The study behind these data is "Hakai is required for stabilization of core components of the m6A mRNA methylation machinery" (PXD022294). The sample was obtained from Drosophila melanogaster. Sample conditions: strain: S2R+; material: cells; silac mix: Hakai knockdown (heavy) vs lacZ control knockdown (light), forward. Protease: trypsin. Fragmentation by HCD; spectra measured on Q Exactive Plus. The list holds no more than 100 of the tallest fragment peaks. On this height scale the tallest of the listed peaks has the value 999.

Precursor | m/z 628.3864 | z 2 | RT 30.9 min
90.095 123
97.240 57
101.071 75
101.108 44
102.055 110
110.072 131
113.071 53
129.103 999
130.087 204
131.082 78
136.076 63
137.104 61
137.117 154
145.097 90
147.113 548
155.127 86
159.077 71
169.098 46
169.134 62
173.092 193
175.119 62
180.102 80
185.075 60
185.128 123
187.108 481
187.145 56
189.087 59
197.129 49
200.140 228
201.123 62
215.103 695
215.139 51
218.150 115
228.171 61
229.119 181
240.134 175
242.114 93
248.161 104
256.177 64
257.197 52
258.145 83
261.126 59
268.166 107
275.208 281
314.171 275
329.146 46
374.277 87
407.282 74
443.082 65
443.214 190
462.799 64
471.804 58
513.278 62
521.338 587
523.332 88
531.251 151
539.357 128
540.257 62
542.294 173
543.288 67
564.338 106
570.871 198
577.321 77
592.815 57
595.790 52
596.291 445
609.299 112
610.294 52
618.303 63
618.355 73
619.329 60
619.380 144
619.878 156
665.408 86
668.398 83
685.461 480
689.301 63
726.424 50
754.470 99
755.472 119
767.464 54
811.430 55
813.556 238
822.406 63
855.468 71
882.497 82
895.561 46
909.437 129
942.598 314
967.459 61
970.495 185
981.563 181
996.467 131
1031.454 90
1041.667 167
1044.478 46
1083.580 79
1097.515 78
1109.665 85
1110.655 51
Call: DVVEKPTIVKK
Assignment confidence: near certain, 99%
Formula: C57H102N14O17
Precursor error: +2.8 ppm
Share of listed intensity explained: 56%
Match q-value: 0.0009
Neutral mass: 1254.758 Da
Annotated peaks:
* 129.103 = y1-H2O+
* 215.103 = b2+
* 521.338 = y9++
* 147.113 = y1+
* 187.108 = a2+
* 685.461 = y6+
* 942.598 = y8+
* 275.208 = y2+
* 314.171 = b3+
* 813.556 = y7+
* 130.087 = y1-NH3+
* 570.871 = y10++
* 443.214 = b4+
* 981.563 = b9+
* 229.119 = int. VE
* 240.134 = int. EK-H2O
* 1041.667 = y9+
* 619.878 = precursor-NH3++
* 619.380 = precursor-H2O++
* 539.357 = int. PTIVK
* 102.055 = Imm-E
* 374.277 = y3+
* 1109.665 = b10+
* 258.145 = int. EK
* 882.497 = b8+
* 407.282 = y7++
* 462.799 = y8-H2O++
* 201.123 = int. VE-CO
* 228.171 = int. VK
* 471.804 = y8++
* 187.145 = int. TI-CO
* 257.197 = y2-H2O+
* 215.139 = int. TI
* 197.129 = int. TI-H2O
* 101.108 = Imm-K
Probably mixed in: ASTSSNMSEITK [z=2] - b2+ 159.077, y2+ 248.161, y5+ 577.321, y7+ 822.406, y8+ 909.437, y9+ 996.467, y10+ 1097.515